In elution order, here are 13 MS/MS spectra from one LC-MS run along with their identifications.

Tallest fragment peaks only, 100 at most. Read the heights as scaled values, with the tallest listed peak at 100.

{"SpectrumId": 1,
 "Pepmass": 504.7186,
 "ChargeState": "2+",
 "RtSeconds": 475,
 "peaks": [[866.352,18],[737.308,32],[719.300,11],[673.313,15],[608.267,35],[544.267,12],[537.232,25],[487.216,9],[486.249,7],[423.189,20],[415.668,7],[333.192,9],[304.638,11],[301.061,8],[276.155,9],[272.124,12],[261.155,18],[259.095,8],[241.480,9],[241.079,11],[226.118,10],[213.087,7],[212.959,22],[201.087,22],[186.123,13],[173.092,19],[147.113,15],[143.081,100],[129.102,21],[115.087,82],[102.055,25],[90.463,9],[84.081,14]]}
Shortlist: {"AAEEANM(ox)EK": "very high"}
Chemical formula: C39H65N11O18S
Theoretical neutral mass: 1007.4230 Da
Bonds covered: 7 of 8
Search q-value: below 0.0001
Protein: LIM domain and actin binding 1 (LIMA1, A0A3Q1MSV9)
Position in protein: 44-52
Taxon: Bos taurus
Peak identities: 84.081 -> imm. K-NH3, 102.055 -> imm. E, 115.087 -> a2, 129.102 -> y1-H2O, 143.081 -> b2, 147.113 -> y1, 173.092 -> internal AE-CO, 201.087 -> internal AE, 272.124 -> b3, 276.155 -> y2, 304.638 -> y5(2+), 423.189 -> y3, 537.232 -> y4, 544.267 -> y5-CH4SO, 608.267 -> y5, 673.313 -> y6-CH4SO, 719.300 -> y6-H2O, 737.308 -> y6, 866.352 -> y7

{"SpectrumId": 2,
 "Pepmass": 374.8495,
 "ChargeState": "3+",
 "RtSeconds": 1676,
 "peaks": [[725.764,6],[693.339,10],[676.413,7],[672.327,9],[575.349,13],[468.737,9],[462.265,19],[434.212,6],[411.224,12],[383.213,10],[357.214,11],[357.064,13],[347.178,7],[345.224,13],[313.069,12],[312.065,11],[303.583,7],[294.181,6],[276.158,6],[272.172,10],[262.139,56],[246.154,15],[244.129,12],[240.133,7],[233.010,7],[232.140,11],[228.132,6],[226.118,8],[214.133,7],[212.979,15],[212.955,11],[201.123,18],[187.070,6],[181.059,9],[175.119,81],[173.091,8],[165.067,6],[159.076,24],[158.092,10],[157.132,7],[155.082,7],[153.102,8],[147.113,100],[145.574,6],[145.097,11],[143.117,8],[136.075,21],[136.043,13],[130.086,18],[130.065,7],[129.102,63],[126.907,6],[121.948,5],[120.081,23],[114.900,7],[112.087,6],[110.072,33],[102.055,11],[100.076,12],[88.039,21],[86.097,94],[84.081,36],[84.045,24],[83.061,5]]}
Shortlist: {"DADKYFHAR": "very high"}
Chemical formula: C50H71N15O15
Theoretical neutral mass: 1121.5254 Da
Bonds covered: 6 of 8
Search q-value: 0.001
Protein: Serum amyloid A protein (LOC104968478, E1BJF9)
Position in protein: 95-103
Taxon: Bos taurus
Peak identities: 84.081 -> imm. K-NH3, 88.039 -> a1, 110.072 -> imm. H, 112.087 -> imm. R-NH3, 120.081 -> imm. F, 136.075 -> imm. Y, 158.092 -> y1-NH3, 159.076 -> a2, 175.119 -> y1, 187.070 -> b2, 246.154 -> y2, 347.178 -> y5(2+), 383.213 -> y3, 411.224 -> y6(2+), 468.737 -> y7(2+), 693.339 -> y5

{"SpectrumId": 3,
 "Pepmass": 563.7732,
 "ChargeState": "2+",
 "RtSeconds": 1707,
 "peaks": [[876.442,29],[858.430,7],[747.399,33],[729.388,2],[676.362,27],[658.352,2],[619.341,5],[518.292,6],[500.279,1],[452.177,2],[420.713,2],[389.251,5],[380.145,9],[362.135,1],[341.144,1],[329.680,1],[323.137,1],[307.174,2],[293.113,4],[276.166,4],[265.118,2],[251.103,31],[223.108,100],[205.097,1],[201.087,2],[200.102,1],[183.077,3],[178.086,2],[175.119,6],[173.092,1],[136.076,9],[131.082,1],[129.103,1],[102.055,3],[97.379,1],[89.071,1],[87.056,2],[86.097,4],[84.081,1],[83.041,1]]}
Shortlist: {"SYEAGTEITR": "very high"}
Chemical formula: C47H75N13O19
Theoretical neutral mass: 1125.5302 Da
Bonds covered: 8 of 9
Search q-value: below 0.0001
Protein: gamma-butyrobetaine dioxygenase (BBOX1, F1N4U6)
Position in protein: 351-360
Taxon: Bos taurus
Peak identities: 86.097 -> imm. L/I, 102.055 -> imm. E, 136.076 -> imm. Y, 173.092 -> internal EA-CO, 175.119 -> y1, 183.077 -> internal EA-H2O, 201.087 -> internal EA, 223.108 -> a2, 251.103 -> b2, 265.118 -> internal YE-CO, 276.166 -> y2, 293.113 -> internal YE, 329.680 -> y6-H2O(2+), 362.135 -> b3-H2O, 380.145 -> b3, 389.251 -> y3, 500.279 -> y4-H2O, 518.292 -> y4, 619.341 -> y5, 658.352 -> y6-H2O, 676.362 -> y6, 729.388 -> y7-H2O, 747.399 -> y7, 858.430 -> y8-H2O, 876.442 -> y8

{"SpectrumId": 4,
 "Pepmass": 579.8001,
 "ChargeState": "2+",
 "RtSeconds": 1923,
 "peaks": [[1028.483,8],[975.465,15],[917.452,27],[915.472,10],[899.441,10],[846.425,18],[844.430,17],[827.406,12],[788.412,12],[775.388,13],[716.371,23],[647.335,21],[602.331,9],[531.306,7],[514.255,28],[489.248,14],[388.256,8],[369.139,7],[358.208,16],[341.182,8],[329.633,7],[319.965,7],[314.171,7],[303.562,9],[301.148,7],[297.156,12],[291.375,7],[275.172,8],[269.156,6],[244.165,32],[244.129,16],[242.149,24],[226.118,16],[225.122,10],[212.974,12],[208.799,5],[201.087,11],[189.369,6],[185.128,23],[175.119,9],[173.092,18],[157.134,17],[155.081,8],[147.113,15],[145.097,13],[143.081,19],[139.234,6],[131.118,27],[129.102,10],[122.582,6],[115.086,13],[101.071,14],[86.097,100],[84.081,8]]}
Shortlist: {"AATAQNIMNPK": "very high"}
Chemical formula: C48H83N15O16S
Theoretical neutral mass: 1157.5863 Da
Bonds covered: 9 of 10
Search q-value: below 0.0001
Peak identities: 84.081 -> imm. K-NH3, 86.097 -> imm. L/I, 101.071 -> imm. Q, 115.086 -> a2, 129.102 -> y1-H2O, 143.081 -> b2, 145.097 -> internal AT-CO, 147.113 -> y1, 155.081 -> internal AT-H2O, 173.092 -> internal AT, 226.118 -> b3-H2O, 244.129 -> b3, 244.165 -> y2, 297.156 -> b4-H2O, 301.148 -> internal TAQ, 341.182 -> y3-NH3, 358.208 -> y3, 489.248 -> y4, 602.331 -> y5, 716.371 -> y6, 827.406 -> y7-NH3, 844.430 -> y7, 915.472 -> y8
Likely also present: LAEAQTEELR [z=2] - 175.119 -> y1, 185.128 -> b2, 314.171 -> b3, 647.335 -> y5, 775.388 -> y6, 846.425 -> y7

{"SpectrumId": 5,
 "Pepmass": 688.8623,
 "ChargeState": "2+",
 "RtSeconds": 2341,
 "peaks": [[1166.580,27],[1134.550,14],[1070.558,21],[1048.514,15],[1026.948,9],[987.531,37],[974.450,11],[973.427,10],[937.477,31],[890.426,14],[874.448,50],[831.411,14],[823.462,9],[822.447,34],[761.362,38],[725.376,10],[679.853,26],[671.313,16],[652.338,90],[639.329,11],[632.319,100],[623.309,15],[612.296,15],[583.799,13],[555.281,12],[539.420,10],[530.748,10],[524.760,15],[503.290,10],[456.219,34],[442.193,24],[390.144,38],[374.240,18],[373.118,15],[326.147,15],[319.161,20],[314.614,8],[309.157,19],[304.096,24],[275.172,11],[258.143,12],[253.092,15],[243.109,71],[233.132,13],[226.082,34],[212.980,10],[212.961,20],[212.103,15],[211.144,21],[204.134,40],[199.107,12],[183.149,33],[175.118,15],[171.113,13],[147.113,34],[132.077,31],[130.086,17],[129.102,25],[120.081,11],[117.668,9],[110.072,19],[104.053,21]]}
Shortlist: {"LPTQDGLPVHDGK": "very high"}
Chemical formula: C60H97N17O20
Theoretical neutral mass: 1375.7096 Da
Bonds covered: 11 of 12
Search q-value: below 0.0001
Protein: heme oxygenase (biliverdin-producing) (HMOX2, F1MTY9)
Position in protein: 285-297
Taxon: Bos taurus
Peak identities: 110.072 -> imm. H, 129.102 -> y1-H2O, 130.086 -> y1-NH3, 147.113 -> y1, 171.113 -> internal GL, 183.149 -> a2, 199.107 -> internal PT, 204.134 -> y2, 211.144 -> b2, 253.092 -> internal HD, 319.161 -> y3, 442.193 -> internal PTQD, 456.219 -> y4, 524.760 -> y10-NH3(2+), 555.281 -> b5, 583.799 -> y11(2+), 612.296 -> b6, 623.309 -> y12-H2O(2+), 632.319 -> y12(2+), 652.338 -> y6, 679.853 -> p-H2O(2+), 725.376 -> b7, 822.447 -> b8, 937.477 -> y9, 1048.514 -> y10-NH3, 1166.580 -> y11
Likely also present: NQM(ox)LIEEEVQK [z=2] - 243.109 -> b2, 275.172 -> y2, 374.240 -> y3, 390.144 -> b3, 761.362 -> y6, 874.448 -> y7, 987.531 -> y8

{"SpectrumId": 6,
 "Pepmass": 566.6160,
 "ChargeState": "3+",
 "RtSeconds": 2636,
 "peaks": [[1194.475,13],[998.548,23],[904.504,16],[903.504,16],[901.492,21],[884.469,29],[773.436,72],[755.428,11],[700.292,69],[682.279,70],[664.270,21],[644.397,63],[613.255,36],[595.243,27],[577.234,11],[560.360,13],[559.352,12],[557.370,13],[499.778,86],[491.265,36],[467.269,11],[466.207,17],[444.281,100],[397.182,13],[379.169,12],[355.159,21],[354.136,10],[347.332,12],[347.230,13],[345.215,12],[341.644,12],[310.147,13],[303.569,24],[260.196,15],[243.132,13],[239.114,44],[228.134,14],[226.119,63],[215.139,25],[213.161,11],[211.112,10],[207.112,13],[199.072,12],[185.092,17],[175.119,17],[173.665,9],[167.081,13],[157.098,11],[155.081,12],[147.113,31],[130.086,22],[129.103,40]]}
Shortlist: {"HTASSESPQESLPSLK": "very high"}
Chemical formula: C71H116N20O28
Theoretical neutral mass: 1696.8268 Da
Bonds covered: 13 of 15
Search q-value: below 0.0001
Protein: Utrophin (UTRN, A0AAA9TJR2)
Position in protein: 828-843
Taxon: Bos taurus
Peak identities: 129.103 -> y1-H2O, 130.086 -> y1-NH3, 147.113 -> y1, 157.098 -> internal SP-CO, 167.081 -> internal SP-H2O, 185.092 -> internal SP, 226.119 -> internal PQ, 239.114 -> b2, 260.196 -> y2, 310.147 -> b3, 341.644 -> b7-H2O(2+), 347.230 -> y3, 355.159 -> internal PQE, 379.169 -> b4-H2O, 397.182 -> b4, 444.281 -> y4, 466.207 -> b5-H2O, 491.265 -> y9-NH3(2+), 499.778 -> y9(2+), 557.370 -> y5, 595.243 -> b6-H2O, 613.255 -> b6, 644.397 -> y6, 682.279 -> b7-H2O, 700.292 -> b7, 755.428 -> y7-H2O, 773.436 -> y7, 884.469 -> y8-NH3, 901.492 -> y8, 998.548 -> y9

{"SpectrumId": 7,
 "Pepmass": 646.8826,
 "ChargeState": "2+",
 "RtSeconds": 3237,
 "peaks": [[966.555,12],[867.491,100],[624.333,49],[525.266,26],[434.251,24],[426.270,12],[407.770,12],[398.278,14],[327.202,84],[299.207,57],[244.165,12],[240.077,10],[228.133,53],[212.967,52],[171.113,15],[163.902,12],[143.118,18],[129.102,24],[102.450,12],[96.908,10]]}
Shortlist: {"VAGVVPVGAAEVPK": "high"}
Chemical formula: C59H101N15O17
Theoretical neutral mass: 1291.7500 Da
Bonds covered: 5 of 13
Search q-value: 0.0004
Protein: Transmembrane protein 126B (TMEM126B, A0AAA9TZE6)
Position in protein: 14-27
Taxon: Bos taurus
Peak identities: 129.102 -> y1-H2O, 143.118 -> a2, 171.113 -> b2, 228.133 -> b3, 244.165 -> y2, 299.207 -> a4, 327.202 -> b4, 398.278 -> a5, 426.270 -> b5, 434.251 -> y9(2+), 525.266 -> internal PVGAAE, 867.491 -> y9, 966.555 -> y10

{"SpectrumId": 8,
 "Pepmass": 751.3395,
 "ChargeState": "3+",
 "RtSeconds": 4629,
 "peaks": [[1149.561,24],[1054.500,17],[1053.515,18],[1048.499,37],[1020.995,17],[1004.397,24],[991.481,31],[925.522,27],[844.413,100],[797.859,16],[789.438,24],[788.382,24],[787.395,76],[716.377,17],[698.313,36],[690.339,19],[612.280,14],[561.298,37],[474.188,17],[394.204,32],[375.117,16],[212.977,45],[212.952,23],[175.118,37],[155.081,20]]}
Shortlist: {"SGDDVNMDIGVTGFGPESAIDR": "very high"}
Chemical formula: C93H146N26O37S
Theoretical neutral mass: 2251.0063 Da
Bonds covered: 12 of 21
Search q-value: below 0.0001
Protein: Low-density lipoprotein receptor-related protein 2 (LRP2, F1N6H1)
Position in protein: 4476-4497
Taxon: Bos taurus
Peak identities: 155.081 -> internal GP, 175.118 -> y1, 375.117 -> b4, 394.204 -> y7(2+), 474.188 -> b5, 561.298 -> y5, 690.339 -> y6, 787.395 -> y7, 844.413 -> y8, 991.481 -> y9, 1004.397 -> b10, 1048.499 -> y10, 1054.500 -> y20(2+), 1149.561 -> y11

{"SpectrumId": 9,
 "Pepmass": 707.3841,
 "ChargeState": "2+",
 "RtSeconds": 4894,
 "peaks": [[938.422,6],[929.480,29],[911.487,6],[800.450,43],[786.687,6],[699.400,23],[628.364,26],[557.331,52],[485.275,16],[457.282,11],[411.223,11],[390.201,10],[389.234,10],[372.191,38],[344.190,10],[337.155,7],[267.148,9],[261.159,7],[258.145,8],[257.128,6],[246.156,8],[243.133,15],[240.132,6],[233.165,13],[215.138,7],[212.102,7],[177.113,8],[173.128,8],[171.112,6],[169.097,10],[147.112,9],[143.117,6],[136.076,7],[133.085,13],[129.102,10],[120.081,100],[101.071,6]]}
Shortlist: {"(pyro)-QLFLETAAPAIEK": "very high"}
Chemical formula: C66H104N14O20
Theoretical neutral mass: 1412.7551 Da
Bonds covered: 8 of 12
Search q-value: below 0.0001
Protein: MRPL41 protein (MRPL41, A5PJ71)
Position in protein: 88-100
Taxon: Bos taurus
Peak identities: 101.071 -> imm. Q, 120.081 -> imm. F, 129.102 -> y1-H2O, 147.112 -> y1, 169.097 -> internal AP, 215.138 -> internal LE-CO, 233.165 -> internal LF-CO, 240.132 -> internal AAP, 243.133 -> internal LE, 258.145 -> y2-H2O, 261.159 -> internal LF, 372.191 -> b3, 389.234 -> y3, 390.201 -> internal FLE, 411.223 -> internal PAIE, 457.282 -> a4, 485.275 -> b4, 557.331 -> y5, 628.364 -> y6, 699.400 -> y7, 800.450 -> y8, 911.487 -> y9-H2O, 929.480 -> y9

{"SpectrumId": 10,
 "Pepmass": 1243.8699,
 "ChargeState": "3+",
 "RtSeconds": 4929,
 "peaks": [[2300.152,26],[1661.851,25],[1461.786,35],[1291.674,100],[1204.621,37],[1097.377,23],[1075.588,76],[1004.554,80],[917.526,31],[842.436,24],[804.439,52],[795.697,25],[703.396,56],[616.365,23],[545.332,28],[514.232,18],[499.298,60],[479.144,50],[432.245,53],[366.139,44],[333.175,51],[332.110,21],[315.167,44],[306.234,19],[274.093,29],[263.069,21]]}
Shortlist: {"SEDM(ox)PSSEM(ox)ANDYEESSFAEGLSEASLTSALVEGK": "high"}
Chemical formula: C153H237N37O67S2
Theoretical neutral mass: 3728.5717 Da
Bonds covered: 16 of 34
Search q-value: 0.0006
Protein: SDPR protein (CAVIN2, Q17QZ6)
Position in protein: 356-390
Taxon: Bos taurus
Peak identities: 263.069 -> internal DM(ox), 315.167 -> y3-H2O, 332.110 -> b3, 333.175 -> y3, 432.245 -> y4, 479.144 -> b4, 545.332 -> y5, 616.365 -> y6, 703.396 -> y7, 804.439 -> y8, 917.526 -> y9, 1004.554 -> y10, 1075.588 -> y11, 1097.377 -> b10, 1204.621 -> y12, 1291.674 -> y13, 1461.786 -> y15, 1661.851 -> y17

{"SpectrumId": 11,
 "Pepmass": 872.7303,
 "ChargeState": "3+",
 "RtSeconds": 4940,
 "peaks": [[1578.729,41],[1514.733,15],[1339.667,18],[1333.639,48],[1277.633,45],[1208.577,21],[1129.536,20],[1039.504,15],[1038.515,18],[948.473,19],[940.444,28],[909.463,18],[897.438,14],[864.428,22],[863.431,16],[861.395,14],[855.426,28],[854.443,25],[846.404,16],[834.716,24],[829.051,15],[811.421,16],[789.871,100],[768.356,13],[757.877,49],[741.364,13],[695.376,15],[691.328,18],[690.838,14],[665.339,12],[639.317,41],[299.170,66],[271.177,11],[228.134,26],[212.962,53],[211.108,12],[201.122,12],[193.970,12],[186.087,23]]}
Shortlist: {"NPM(ox)TNYSTIPTAVM(ox)DHSISAFMR": "high"}
Chemical formula: C111H174N30O37S3
Theoretical neutral mass: 2615.1818 Da
Bonds covered: 7 of 22
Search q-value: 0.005
Protein: Sulfotransferase 1A1 (SULT1A1, P50227)
Position in protein: 235-257
Taxon: Bos taurus
Peak identities: 757.877 -> y14-CH4SO(2+), 789.871 -> y14(2+), 811.421 -> y7, 834.716 -> y22(3+), 846.404 -> y15(2+), 940.444 -> y17(2+), 948.473 -> y8, 1129.536 -> y20(2+), 1514.733 -> y14-CH4SO, 1578.729 -> y14

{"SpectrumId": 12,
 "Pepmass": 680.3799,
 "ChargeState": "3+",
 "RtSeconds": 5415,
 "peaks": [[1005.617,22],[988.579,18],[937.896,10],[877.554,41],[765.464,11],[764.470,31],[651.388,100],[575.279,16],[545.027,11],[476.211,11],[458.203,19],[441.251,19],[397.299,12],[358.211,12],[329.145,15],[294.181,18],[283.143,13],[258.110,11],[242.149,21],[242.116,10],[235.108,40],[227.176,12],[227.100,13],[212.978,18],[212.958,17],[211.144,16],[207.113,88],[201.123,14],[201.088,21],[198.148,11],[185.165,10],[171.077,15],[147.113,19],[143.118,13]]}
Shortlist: {"SFSTAVAEQLQLLPLFFK": "high"}
Chemical formula: C98H151N21O26
Theoretical neutral mass: 2038.1139 Da
Bonds covered: 8 of 17
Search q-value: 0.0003
Protein: Proteasome activator complex subunit 4 (PSME4, F1MKX4)
Position in protein: 1590-1607
Taxon: Bos taurus
Peak identities: 147.113 -> y1, 201.088 -> internal AE, 207.113 -> a2, 211.144 -> internal LP, 227.176 -> internal LL, 235.108 -> b2, 242.149 -> internal QL, 258.110 -> internal EQ, 294.181 -> y2, 329.145 -> internal AEQ, 358.211 -> internal PLF, 441.251 -> y3, 476.211 -> b5-H2O, 575.279 -> b6-H2O, 651.388 -> y5, 764.470 -> y6, 877.554 -> y7, 988.579 -> y8-NH3, 1005.617 -> y8

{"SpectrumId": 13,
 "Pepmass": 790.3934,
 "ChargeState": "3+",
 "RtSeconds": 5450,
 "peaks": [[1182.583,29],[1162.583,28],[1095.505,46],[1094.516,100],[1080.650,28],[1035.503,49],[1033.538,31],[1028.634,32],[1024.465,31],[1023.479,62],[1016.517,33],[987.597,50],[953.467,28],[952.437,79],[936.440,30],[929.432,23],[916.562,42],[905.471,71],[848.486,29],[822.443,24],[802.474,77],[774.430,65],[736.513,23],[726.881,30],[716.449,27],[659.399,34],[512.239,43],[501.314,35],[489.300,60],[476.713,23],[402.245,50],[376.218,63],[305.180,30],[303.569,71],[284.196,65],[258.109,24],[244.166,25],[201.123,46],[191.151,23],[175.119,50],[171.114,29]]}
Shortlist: {"(ac)-ASDASHVLEAALEQMDGIIAGTK": "very high"}
Chemical formula: C100H165N27O37S
Theoretical neutral mass: 2368.1580 Da
Bonds covered: 11 of 22
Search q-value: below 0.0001
Protein: PPFIA binding protein 2 (PPFIBP2, F1N311)
Position in protein: 2-24
Taxon: Bos taurus
Peak identities: 171.114 -> internal GI, 258.109 -> internal EQ, 284.196 -> internal GII, 305.180 -> y3, 376.218 -> y4, 476.713 -> b9(2+), 489.300 -> y5, 512.239 -> b10(2+), 659.399 -> y7, 774.430 -> y8, 905.471 -> y9, 952.437 -> b9, 1016.517 -> y10-NH3, 1023.479 -> b10, 1024.465 -> b20-NH3(2+), 1033.538 -> y10, 1094.516 -> b11, 1162.583 -> y11

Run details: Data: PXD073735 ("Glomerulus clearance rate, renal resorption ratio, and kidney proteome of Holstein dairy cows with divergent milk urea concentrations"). The material is from Bos taurus. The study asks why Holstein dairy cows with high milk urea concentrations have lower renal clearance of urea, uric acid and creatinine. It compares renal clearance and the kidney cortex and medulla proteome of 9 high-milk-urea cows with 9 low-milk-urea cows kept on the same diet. Recorded for this sample: strain: German Holstein; material: kidney cortex and medulla; medium: total mixed ration, 15% crude protein. Proteolytic enzyme: trypsin. Spectra were acquired on Q Exactive HF.